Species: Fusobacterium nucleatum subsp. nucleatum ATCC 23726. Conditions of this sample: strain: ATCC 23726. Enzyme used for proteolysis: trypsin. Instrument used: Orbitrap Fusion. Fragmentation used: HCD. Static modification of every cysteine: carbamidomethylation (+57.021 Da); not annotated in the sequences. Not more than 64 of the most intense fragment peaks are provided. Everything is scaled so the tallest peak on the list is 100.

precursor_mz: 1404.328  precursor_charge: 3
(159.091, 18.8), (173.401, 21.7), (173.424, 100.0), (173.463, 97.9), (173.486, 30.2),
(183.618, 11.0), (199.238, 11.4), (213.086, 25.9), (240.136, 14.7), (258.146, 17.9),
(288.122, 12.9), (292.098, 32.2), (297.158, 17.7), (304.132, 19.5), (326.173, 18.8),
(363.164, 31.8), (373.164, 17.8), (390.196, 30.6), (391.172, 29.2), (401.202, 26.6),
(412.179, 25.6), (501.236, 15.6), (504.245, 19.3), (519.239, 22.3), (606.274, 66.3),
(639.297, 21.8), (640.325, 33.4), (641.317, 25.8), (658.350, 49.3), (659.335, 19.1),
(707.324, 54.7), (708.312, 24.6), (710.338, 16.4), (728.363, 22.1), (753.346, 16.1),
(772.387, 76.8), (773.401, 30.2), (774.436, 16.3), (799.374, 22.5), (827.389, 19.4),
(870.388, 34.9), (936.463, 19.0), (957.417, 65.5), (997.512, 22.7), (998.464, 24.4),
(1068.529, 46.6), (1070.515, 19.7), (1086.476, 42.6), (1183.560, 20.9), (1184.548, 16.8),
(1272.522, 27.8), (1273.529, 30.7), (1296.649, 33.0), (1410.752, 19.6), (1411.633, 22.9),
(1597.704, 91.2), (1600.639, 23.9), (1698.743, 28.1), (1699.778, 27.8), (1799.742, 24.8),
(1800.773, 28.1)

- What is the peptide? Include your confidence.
  ISAEKENPQADINWGAISM(ox)GVLATTPDLWESYTSENEK (high)

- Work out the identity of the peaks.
  390.196: y3, 519.239: y4, 606.274: y5, 707.324: y6, 870.388: y7, 957.417: y8, 1086.476: y9, 1272.522: y10, 1597.704: y13, 1698.743: y14, 1070.515: y19(2+), 401.202: b4, 658.350: b6, 772.387: b7, 997.512: b9, 1068.529: b10, 1183.560: b11, 1296.649: b12, 827.389: b15(2+), 258.146: y2-H2O, 501.236: y4-H2O, 640.325: b6-H2O, 641.317: b6-NH3, 213.086: internal-PD, 292.098: internal-SM(ox)G, 297.158: internal-PQA, 304.132: internal-M(ox)GV, 326.173: internal-PDL, 159.091: imm(W), 1273.529: y10 isotope